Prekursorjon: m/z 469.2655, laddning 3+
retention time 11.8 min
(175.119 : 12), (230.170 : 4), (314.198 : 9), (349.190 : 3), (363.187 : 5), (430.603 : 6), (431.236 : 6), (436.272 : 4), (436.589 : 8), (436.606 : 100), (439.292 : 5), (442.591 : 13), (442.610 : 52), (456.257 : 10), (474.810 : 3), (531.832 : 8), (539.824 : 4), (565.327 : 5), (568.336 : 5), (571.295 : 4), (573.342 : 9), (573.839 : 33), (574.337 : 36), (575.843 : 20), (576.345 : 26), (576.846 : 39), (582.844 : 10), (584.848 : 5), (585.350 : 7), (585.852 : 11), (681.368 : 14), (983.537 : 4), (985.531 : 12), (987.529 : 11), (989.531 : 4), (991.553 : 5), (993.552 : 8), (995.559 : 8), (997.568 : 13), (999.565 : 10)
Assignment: [TMTpro]-K[TMTpro]AS[Phospho]ANAR
Estimated probability: 99%
Molecular formula: C44[13C]14H103N14[15N]4O19P; Calculated monoisotopic mass: 1404.7736 Da; Source protein: SWI/SNF complex subunit SMARCC1 (SMARCC1, Q92922); Location: 317-323; Organism: Homo sapiens
What each peak is: {"y1": 175.119, "y4": 431.236, "y6-H3PO4": 571.295, "b3-H3PO4(2+)": 439.292, "b4-H3PO4(2+)": 474.810, "b5-H3PO4(2+)": 531.832, "p-H3PO4(3+)": 436.606}

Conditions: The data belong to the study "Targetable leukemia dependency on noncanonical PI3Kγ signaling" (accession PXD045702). The biological source of the sample is Homo sapiens. Recorded for this sample: extract: phosphopeptide enrichment (Fe-NTA). Digestion was done with trypsin. Measured on Orbitrap Fusion Lumos (HCD).